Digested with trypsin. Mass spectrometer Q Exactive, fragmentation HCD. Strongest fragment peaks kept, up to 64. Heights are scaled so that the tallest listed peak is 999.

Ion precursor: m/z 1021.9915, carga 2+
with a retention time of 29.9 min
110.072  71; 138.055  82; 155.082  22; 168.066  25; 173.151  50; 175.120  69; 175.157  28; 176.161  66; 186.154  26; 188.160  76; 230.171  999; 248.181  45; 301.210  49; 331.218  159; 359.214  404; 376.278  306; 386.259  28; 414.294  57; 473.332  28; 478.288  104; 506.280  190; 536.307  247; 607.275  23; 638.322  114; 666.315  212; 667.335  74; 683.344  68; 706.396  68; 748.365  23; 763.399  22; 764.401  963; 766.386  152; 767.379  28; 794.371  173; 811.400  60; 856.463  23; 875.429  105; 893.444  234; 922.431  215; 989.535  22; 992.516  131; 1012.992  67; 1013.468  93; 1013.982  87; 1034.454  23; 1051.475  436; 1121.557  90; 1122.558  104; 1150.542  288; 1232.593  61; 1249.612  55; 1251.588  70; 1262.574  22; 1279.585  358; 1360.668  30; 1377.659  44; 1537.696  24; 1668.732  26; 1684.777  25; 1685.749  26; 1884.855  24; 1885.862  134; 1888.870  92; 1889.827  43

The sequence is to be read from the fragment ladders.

The precursor at m/z 1021.9915 with charge 2+ has a neutral mass of 2041.968 Da.

Starting from water plus a proton (19.018), the y series reads from the C-terminus:
y1 376.278: +357.260 = K(+229.16)
y2 536.307: +160.029 = C(+57.02)
y4 764.401: +228.094 = possibly D + L/I, or E + V, or M + P, or N + N
y5 893.444: +129.043 = E
y6 992.516: +99.072 = V
y7 1121.557: +129.041 = E
y8 1249.612: +128.055 = Q
y10 1537.696: +288.084 = possibly C(+57.02) + Q
y11 1684.777: +147.081 = F
MH+ minus the last y ion: 358.20 = E with the terminal +229.16

b series read N-terminus first; origin at a proton (1.007):
b1 359.214: +358.207 = E with the terminal +229.16
b2 506.280: +147.066 = F
b3 666.315: +160.035 = C(+57.02)
b4 794.371: +128.056 = Q
b5 922.431: +128.060 = Q
b6 1051.475: +129.044 = E
b7 1150.542: +99.067 = V
b8 1279.585: +129.043 = E

From these steps alone: [TMT6plex]-EFC[Carbamidomethyl]QQEVE<228.094>C[Carbamidomethyl]K[TMT6plex].

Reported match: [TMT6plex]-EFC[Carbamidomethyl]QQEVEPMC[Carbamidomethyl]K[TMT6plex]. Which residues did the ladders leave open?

228.094: PM, 228.093 by calculation
Whole peptide: calculated 2041.968 Da, measured 2041.968.

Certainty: firm, 99%
Ion assignments: 376.28 (y1) | 536.31 (y2) | 764.40 (y4) | 893.44 (y5) | 992.52 (y6) | 1121.56 (y7) | 1249.61 (y8) | 1537.70 (y10) | 1684.78 (y11) | 359.21 (b1) | 506.28 (b2) | 666.32 (b3) | 794.37 (b4) | 922.43 (b5) | 1051.48 (b6) | 1150.54 (b7) | 1279.59 (b8) | 875.43 (y5-18) | 1232.59 (y8-17) | 1034.45 (b6-17) | 331.22 (a1) | 478.29 (a2) | 638.32 (a3) | 1251.59 (a8) | 1012.99 (precursor-18(2+)) | 230.17 (whole tag) | 1122.56 (y7 iso1)